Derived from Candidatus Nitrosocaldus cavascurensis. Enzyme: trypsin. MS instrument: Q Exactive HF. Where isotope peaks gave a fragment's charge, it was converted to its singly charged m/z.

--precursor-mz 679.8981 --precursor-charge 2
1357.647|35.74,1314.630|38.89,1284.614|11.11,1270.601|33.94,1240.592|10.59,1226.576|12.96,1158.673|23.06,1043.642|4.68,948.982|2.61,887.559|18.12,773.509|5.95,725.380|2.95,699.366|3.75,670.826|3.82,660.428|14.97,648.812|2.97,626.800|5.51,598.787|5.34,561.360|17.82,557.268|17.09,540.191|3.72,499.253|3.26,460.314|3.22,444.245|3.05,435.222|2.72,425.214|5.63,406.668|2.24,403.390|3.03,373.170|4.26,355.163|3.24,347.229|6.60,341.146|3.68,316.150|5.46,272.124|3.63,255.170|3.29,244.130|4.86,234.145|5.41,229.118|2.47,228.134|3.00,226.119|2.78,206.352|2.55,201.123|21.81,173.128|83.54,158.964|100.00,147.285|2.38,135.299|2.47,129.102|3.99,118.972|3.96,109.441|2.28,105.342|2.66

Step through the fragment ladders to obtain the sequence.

At charge 2+, a precursor m/z of 679.8981 gives a neutral mass of 1357.782 Da.

The y ladder begins at 19.018 (water plus a proton) and is read from the C-terminus:
y2 234.145: +215.127 = a gap, perhaps K + S
y3 347.229: +113.084 = L/I
y4 460.314: +113.085 = L/I
y5 561.360: +101.046 = T
y6 660.428: +99.068 = V
y7 773.509: +113.081 = L/I
y8 887.559: +114.050 = N
y(n) 1043.642: +156.083 = a gap, perhaps R, or G + V
y(n) 1158.673: +115.031 = D
From: last y ion; to: whole peptide (MH+); difference: 200.12 = a gap, perhaps L/I + S, or T + V

b series, read from the N-terminus, starting from a proton (1.007):
b2 201.123: +200.116 = a gap, perhaps L/I + S, or T + V
b3 316.150: +115.027 = D
b4 373.170: +57.020 = G
b(n) 699.366: +326.196 = a gap, left open

Given the precursor mass, the b ion at 373.170 and the y ion at 887.559 break bonds that are 99.07 apart: V

Partial sequence: [gap 200.116]DGVNLVTLL[gap 215.127]. L = Leu or Ile.

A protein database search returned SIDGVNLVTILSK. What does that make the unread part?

- SI: calculated 200.116, observed 200.116
- SK: calculated 215.127, observed 215.127
Calculated mass 1357.782 Da; observed 1357.782 Da.

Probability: 0.99
Assigned peaks:
| m/z | ion |
|---|---|
| 129.102 | y1-H2O+ |
| 173.128 | a2+ |
| 201.123 | b2+ |
| 234.145 | y2+ |
| 272.124 | int(DGV) |
| 316.150 | b3+ |
| 347.229 | y3+ |
| 355.163 | b4-H2O+ |
| 373.170 | b4+ |
| 460.314 | y4+ |
| 561.360 | y5+ |
| 660.428 | y6+ |
| 699.366 | b7+ |
| 773.509 | y7+ |
| 887.559 | y8+ |
| 1043.642 | y10+ |
| 1158.673 | y11+ |